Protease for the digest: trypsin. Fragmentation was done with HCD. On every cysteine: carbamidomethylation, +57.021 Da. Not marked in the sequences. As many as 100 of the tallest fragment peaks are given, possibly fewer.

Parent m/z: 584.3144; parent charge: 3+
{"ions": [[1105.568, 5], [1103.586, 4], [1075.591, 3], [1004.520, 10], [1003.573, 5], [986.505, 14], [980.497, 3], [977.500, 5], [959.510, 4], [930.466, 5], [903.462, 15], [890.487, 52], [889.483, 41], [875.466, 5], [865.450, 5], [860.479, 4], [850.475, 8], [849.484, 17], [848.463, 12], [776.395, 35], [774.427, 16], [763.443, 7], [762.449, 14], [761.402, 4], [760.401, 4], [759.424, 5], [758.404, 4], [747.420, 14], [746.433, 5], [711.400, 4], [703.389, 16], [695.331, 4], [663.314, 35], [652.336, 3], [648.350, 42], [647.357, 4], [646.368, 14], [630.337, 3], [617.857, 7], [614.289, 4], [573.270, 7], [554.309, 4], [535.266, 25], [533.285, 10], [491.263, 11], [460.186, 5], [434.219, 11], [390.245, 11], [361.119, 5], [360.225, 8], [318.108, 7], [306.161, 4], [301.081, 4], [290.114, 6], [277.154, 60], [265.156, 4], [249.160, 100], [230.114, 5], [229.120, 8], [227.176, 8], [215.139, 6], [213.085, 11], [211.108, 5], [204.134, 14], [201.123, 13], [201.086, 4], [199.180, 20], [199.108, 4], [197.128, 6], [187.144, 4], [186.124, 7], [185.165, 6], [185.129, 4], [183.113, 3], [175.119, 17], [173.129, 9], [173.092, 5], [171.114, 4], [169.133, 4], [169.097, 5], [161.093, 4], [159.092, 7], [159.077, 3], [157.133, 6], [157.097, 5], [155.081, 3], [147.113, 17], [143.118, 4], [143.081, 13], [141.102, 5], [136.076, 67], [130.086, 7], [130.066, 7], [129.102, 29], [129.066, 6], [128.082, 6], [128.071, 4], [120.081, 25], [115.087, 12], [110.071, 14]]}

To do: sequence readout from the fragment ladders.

The precursor ion (m/z 584.3144, charge 3+) has a neutral mass of 1749.921 Da.

y ions: C-terminus first, starting mass water plus a proton (19.018):
y1 175.119: +156.101 = R
y2 306.161: +131.042 = M
y4 535.266: +229.105 = a gap that may be Q + T (this step gives no order)
y5 648.350: +113.084 = L/I
y6 747.420: +99.070 = V
y7 848.463: +101.043 = T
y8 977.500: +129.037 = E
y? 1105.568: +128.068 = a gap that may be Q, or A + G (this step gives no order)
From the last y ion to the intact peptide (MH+): 645.36 = a gap (residues unknown)

b ions, from the N-terminus, starting at a proton (1.007):
b? 434.219: +433.212 = a gap (residues unknown)
b? 533.285: +99.066 = V
b? 646.368: +113.083 = L/I
b? 703.389: +57.021 = G
b? 774.427: +71.038 = A
b? 903.462: +129.035 = E
b? 1004.520: +101.058 = T
b? 1103.586: +99.066 = V

Reading, N- to C-terminus: [gap 433.212]VLGAETVL[gap 229.105]MR (unresolved stretches are given as masses). L = Leu or Ile.

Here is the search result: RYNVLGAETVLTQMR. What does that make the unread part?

433.212: RYN, 433.207 by calculation
229.105: TQ, 229.106 by calculation
Total: 1749.920 Da calculated, 1749.921 Da from the precursor.

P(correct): 99%
Peak identities:
  175.119 y1
  306.161 y2
  535.266 y4
  648.350 y5
  747.420 y6
  848.463 y7
  977.500 y8
  1105.568 y10
  434.219 b3
  533.285 b4
  646.368 b5
  703.389 b6
  774.427 b7
  903.462 b8
  1004.520 b9
  1103.586 b10
  630.337 y5-H2O
  986.505 b9-H2O
  746.433 a7
  1075.591 a10
  136.076 immonium Y
Another precursor seems to contribute: YIIIGDMGVGK [z=2] - y1 147.113, y2 204.134, b2 277.154, y4 360.225, y5 491.263, y7 663.314, y8 776.395, y9 889.483